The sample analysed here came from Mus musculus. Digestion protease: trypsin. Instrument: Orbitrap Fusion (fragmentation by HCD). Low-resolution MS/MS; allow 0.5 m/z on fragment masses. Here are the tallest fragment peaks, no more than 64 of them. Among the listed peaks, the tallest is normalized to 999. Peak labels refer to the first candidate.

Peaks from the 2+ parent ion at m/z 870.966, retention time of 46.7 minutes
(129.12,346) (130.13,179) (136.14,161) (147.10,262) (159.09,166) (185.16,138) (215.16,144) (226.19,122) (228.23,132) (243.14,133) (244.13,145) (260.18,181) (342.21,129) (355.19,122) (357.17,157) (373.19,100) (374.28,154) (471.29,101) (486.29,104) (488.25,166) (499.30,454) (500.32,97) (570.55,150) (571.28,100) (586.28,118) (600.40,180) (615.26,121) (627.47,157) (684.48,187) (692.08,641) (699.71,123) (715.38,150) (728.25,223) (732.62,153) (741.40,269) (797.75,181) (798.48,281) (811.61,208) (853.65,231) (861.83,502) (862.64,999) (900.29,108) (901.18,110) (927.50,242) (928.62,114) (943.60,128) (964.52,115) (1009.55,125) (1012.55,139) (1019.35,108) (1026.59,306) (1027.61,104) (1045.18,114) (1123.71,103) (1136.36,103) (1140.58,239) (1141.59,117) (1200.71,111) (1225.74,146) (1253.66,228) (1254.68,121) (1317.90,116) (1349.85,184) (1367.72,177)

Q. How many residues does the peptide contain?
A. Length: 15 residues.

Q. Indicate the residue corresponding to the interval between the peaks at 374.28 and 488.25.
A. Subtraction gives 113.97, which matches the residue mass of asparagine (N) (114.04).

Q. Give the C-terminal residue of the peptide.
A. K = lysine.

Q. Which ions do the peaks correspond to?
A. y1 +K at 147.10, y2 +I at 260.18, y3 +N at 374.28, y4 +N at 488.25, y6 +NL at 715.38, y8 +EV at 943.60, y12^2 at 692.08, b2 +EN at 244.13, b5 +DAR at 586.28, b7 +LV at 798.48, b8 +E at 927.50, b9 +V at 1026.59, b10 +N at 1140.58, b11 +L at 1253.66, b11^2 at 627.47, b12 +N at 1367.72, b12^2 at 684.48, y1-H2O at 129.12, y2-NH3 at 243.14, y4-NH3 at 471.29, b2-H2O at 226.19, b9-NH3 at 1009.55, prec-H2O^2 at 861.83, b8 isotope at 928.62, b9 isotope at 1027.61, b10 isotope at 1141.59, b11 isotope at 1254.68

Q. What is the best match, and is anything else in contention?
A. ENDARLVEVNLNNIK (99%)

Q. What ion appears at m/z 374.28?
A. m/z 374.28 represents y3, namely the last 3 residues (NIK), charge 1+.

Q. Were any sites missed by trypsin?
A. No cut occurred after R5, so the count is 1.